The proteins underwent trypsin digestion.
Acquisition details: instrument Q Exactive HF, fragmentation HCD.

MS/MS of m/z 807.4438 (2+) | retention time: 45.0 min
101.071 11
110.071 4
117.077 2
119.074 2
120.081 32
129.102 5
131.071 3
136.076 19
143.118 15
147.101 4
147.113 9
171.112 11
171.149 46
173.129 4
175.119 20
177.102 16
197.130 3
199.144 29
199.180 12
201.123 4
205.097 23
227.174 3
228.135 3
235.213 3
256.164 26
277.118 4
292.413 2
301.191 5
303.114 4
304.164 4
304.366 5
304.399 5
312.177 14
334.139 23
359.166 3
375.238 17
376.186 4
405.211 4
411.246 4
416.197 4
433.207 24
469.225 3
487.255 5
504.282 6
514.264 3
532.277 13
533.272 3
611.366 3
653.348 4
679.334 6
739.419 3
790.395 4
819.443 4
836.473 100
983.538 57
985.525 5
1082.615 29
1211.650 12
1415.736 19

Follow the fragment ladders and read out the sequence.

Precursor m/z = 807.4438, charge = 2+, neutral mass = 1612.873 Da.

The y series goes from the C-terminus, and its starting value is water plus a proton (19.018):
y1 175.119: +156.101 = R
y2 312.177: +137.058 = H
y3 411.246: +99.069 = V
y5 611.366: +200.120 = a mass that would fit L/I + S, or T + V
y6 739.419: +128.053 = Q
y7 836.473: +97.054 = P
y8 983.538: +147.065 = F
y9 1082.615: +99.077 = V
y10 1211.650: +129.035 = E
y12 1415.736: +204.086 = a mass that would fit F + G
MH+ exceeds the last y ion by 198.14, corresponding to a gap consistent with V + V

The b ladder begins at 1.007 (a proton) and is read from the N-terminus:
b2 199.144: +198.137 = a gap consistent with V + V
b3 256.164: +57.020 = G
b5 532.277: +276.113 = a mass that would fit E + F

Across the two ladders, b 256.164 to the complement of y 1211.650: 147.07 = F

These singly charged ions give only part of the sequence: <gap 198.137>GFEVFPQ<gap 200.120>VHR.

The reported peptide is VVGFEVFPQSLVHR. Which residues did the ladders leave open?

Gap 198.137 -> VV (198.137)
Gap 200.120 -> SL (200.116)
Calculated mass 1612.873 Da; observed 1612.873 Da.

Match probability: 0.99
Assignments: 101.07 (imm(Q)), 110.07 (imm(H)), 120.08 (imm(F)), 171.15 (a2), 173.13 (internal SL-CO), 175.12 (y1), 177.10 (internal GF-CO), 199.14 (b2), 201.12 (internal SL), 205.10 (internal GF), 256.16 (b3), 277.12 (internal FE), 304.16 (internal VGF), 312.18 (y2), 334.14 (internal GFE), 376.19 (internal FEV), 411.25 (y3), 433.21 (internal VGFE), 504.28 (a5), 514.26 (b5-H2O), 532.28 (b5), 611.37 (y5), 739.42 (y6), 819.44 (y7-NH3), 836.47 (y7), 983.54 (y8), 1082.62 (y9), 1211.65 (y10), 1415.74 (y12)